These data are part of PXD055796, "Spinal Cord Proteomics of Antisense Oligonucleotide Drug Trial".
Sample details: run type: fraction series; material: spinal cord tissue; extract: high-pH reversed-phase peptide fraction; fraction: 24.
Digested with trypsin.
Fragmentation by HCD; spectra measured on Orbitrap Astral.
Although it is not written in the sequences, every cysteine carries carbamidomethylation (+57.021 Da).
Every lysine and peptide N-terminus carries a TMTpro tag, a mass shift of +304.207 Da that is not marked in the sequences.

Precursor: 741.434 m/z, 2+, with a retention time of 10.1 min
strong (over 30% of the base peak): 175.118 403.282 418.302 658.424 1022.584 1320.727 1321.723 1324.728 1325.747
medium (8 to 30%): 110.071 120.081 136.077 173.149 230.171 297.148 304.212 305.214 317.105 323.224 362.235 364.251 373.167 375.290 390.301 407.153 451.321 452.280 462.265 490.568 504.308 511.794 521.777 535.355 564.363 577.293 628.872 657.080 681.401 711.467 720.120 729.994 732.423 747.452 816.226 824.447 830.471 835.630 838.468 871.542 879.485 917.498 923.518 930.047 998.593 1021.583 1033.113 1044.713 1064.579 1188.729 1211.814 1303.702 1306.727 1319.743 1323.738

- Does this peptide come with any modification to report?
  No reportable modification.

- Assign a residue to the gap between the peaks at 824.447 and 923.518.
  The peaks are 99.071 apart, matching valine (V) with residue mass 99.068.

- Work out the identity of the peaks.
  658.424: y6
175.118: y1
418.302: b1
1022.584: b7
390.301: a1
305.214: tag ion
824.447: b5
923.518: b6
1064.579: y10
407.153: internal FSGD
830.471: y8
917.498: y9
120.081: F immonium
732.423: precursor-H2O++

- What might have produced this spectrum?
  LFSGDVVLTAR (firm, 99%)

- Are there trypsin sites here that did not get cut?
  It has none.

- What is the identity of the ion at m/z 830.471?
  Peak at m/z 830.471, assigned y8: the last 8 residues (GDVVLTAR), charge 1+.